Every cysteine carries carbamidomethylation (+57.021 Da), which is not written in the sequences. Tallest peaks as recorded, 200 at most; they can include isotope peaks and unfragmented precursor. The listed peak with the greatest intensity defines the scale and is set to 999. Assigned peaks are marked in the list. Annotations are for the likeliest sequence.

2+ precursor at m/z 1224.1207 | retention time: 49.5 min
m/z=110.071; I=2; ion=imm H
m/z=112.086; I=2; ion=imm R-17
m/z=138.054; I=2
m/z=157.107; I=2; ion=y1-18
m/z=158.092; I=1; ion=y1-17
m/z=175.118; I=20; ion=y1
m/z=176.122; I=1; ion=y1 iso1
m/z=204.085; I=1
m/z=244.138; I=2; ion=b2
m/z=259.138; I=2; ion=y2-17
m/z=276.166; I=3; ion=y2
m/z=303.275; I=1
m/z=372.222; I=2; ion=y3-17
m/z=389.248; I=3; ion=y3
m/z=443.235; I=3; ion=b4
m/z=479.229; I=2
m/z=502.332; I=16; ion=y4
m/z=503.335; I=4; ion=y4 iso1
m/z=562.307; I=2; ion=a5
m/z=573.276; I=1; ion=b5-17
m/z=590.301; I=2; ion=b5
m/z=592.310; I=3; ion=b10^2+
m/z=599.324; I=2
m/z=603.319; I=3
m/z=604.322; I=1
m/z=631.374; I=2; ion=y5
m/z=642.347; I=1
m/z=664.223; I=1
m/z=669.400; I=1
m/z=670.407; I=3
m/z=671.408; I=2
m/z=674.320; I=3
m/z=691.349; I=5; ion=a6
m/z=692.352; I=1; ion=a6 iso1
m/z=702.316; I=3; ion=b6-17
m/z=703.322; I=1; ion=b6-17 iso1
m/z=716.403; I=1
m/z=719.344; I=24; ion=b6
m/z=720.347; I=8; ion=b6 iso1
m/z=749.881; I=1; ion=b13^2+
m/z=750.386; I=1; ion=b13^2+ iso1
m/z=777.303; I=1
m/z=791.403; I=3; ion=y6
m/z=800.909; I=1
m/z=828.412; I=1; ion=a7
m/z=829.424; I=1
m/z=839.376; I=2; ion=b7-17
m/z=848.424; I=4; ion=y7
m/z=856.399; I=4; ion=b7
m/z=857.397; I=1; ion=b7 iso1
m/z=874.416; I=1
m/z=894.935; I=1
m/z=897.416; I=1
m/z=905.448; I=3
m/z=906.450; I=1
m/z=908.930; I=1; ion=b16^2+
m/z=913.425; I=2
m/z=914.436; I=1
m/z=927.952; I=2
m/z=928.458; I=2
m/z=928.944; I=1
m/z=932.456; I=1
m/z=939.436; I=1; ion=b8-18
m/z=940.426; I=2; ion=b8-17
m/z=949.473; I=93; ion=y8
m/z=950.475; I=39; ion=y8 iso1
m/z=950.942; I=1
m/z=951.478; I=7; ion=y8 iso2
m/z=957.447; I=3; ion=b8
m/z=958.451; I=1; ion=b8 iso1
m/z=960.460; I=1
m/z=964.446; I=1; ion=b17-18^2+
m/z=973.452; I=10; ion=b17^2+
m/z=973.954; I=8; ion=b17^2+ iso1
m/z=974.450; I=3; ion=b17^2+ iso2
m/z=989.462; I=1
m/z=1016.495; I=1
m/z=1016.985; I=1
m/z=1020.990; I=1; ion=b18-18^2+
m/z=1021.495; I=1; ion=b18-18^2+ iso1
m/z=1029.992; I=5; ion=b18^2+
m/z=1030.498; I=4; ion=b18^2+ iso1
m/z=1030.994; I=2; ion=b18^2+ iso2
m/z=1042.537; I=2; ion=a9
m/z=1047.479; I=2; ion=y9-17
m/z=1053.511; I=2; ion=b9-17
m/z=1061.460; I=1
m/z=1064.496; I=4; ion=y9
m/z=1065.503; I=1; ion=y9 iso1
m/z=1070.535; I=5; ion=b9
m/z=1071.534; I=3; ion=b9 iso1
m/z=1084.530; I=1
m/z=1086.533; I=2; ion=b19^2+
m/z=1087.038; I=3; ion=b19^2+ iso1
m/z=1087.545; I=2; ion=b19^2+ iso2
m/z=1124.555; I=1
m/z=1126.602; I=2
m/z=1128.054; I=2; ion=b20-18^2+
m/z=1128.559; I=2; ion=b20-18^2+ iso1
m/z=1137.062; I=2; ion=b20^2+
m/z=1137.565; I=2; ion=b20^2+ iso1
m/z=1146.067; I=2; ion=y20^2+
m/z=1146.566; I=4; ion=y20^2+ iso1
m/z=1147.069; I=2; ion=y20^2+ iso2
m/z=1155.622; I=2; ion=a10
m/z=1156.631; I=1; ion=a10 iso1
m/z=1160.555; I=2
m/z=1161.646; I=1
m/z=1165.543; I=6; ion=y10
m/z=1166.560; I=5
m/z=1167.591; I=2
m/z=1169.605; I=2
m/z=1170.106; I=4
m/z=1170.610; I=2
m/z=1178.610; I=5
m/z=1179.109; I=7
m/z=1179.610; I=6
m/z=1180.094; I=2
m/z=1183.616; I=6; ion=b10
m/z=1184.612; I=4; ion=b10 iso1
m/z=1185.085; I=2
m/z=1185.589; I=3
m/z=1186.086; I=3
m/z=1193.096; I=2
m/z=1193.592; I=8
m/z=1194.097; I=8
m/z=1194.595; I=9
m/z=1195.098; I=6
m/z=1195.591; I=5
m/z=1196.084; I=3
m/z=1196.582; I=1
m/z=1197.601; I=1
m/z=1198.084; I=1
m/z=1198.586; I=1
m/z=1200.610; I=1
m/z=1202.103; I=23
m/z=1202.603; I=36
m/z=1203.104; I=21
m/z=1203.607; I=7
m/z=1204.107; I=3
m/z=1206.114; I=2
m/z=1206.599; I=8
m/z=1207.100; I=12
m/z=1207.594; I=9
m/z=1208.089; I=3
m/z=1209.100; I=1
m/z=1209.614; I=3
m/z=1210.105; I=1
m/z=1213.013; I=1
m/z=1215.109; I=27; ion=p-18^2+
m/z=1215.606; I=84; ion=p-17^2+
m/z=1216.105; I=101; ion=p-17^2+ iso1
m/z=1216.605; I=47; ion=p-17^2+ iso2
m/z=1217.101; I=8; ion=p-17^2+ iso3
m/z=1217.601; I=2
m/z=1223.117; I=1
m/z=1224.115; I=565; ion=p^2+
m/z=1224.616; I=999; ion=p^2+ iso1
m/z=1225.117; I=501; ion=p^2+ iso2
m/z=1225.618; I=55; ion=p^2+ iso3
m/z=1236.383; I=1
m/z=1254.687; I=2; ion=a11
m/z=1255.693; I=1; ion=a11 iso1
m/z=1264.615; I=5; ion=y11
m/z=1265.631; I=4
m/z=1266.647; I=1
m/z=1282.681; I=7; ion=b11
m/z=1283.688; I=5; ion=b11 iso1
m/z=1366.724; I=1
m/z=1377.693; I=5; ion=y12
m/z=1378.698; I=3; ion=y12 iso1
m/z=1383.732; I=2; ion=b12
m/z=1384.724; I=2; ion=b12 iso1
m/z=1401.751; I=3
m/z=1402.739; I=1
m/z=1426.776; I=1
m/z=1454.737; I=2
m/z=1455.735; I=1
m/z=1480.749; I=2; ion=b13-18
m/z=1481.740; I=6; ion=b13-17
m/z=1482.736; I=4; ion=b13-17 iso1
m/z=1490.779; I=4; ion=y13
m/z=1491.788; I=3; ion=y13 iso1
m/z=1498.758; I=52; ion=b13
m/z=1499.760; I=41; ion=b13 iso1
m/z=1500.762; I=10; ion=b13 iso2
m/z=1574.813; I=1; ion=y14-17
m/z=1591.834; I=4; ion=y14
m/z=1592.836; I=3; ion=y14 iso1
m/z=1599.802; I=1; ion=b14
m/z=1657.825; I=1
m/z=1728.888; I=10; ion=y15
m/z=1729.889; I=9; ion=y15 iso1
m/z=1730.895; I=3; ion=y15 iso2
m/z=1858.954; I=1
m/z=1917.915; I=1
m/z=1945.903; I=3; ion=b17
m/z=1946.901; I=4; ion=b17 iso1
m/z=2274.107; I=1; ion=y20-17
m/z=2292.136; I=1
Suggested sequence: RSAQFEHTLLVTDTGCEILTR
Conf.: very high, 99%
Modified residues: only the fixed ones
Monoisotopic mass: 2446.2275 Da
Mass error: -0.2 ppm
Matched intensity: 91%
From protein: Methionine aminopeptidase 1 (METAP1, P53582)
Residues: 353-373
Species: Homo sapiens

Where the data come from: Species of origin: Homo sapiens. Digestion protease: trypsin. Fragmentation = HCD.